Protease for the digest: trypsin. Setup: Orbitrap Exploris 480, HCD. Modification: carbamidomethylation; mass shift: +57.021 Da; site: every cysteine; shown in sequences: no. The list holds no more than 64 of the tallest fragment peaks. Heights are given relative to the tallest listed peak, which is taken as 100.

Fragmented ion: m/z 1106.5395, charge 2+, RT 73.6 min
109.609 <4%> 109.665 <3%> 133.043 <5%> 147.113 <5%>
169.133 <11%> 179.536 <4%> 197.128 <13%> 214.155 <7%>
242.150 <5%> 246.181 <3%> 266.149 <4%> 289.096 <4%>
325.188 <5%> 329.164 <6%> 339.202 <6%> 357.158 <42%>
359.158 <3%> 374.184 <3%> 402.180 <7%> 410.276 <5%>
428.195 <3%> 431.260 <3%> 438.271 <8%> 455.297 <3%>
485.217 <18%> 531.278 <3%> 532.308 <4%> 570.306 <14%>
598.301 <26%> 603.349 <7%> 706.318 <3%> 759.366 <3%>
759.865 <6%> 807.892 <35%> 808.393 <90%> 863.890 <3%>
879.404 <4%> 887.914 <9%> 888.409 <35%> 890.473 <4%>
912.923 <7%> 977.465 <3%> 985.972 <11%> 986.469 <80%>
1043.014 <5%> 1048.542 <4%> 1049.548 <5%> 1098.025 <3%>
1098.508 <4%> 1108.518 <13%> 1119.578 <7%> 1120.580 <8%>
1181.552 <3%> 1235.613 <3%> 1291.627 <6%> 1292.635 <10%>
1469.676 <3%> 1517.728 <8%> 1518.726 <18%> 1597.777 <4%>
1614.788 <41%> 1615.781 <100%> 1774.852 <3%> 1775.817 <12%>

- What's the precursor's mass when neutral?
  Using (m/z − 1.00728) × 2, the mass is 2211.064 Da.

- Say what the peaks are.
  147.11 is y1 +K | 246.18 is y2 +V | 431.26 is y4 +NA | 532.31 is y5 +T | 603.35 is y6 +A | 890.47 is y9 +GMV | 1048.54 is y11 +GT | 1119.58 is y12 +A | 1291.63 is y14 +GD | 1517.73 is y16 +PE | 759.37 is y16 2+ | 1614.79 is y17 +P | 807.89 is y17 2+ | 887.91 is y18 2+ +C | 985.97 is y20 2+ +PV | 242.15 is b3 +AGI | 339.20 is b4 +P | 438.27 is b5 +V | 598.30 is b6 +C | 214.16 is a3 | 410.28 is a5 | 570.31 is a6 | 1098.03 is p-NH3 2+ | 357.16 is internal-PVC | 133.04 is C(cam) immonium | 1049.55 is y11 isotope | 1120.58 is y12 isotope

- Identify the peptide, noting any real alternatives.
  AGIPVCPPEGDAGTGMVATNAVK (secure)